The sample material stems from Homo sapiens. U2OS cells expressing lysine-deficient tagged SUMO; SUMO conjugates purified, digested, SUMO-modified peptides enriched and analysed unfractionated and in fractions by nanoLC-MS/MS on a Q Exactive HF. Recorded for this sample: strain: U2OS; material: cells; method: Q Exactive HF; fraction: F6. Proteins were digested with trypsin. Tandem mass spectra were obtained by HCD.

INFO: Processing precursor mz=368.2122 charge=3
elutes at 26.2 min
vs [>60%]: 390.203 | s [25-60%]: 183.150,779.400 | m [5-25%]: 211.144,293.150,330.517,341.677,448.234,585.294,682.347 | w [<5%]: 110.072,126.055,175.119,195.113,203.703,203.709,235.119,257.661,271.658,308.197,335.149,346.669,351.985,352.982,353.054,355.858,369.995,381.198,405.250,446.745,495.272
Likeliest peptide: IPLPPHLC(cam)R (99%)
Modifications: carbamidomethylation on C8
Matched intensity: 93%
Bond coverage: 8 of 8
Protein match: Prickle planar cell polarity protein 3 (PRICKLE3, O43900)
Position in protein: 568-576
Protein's organism: Homo sapiens
Order not shown by the fragments: none
What each peak is: 390.203 (y6^2) | 183.150 (a2) | 779.400 (y6) | 682.347 (y5) | 330.517 (y8^3) | 341.677 (y5^2) | 293.150 (y4^2) | 211.144 (b2) | 585.294 (y4) | 448.234 (y3) | 110.072 (Imm-H) | 446.745 (y7^2) | 175.119 (y1) | 195.113 (internal PP) | 335.149 (y2) | 235.119 (internal PH) | 308.197 (internal PLP) | 495.272 (y8^2) | 405.250 (internal PLPP)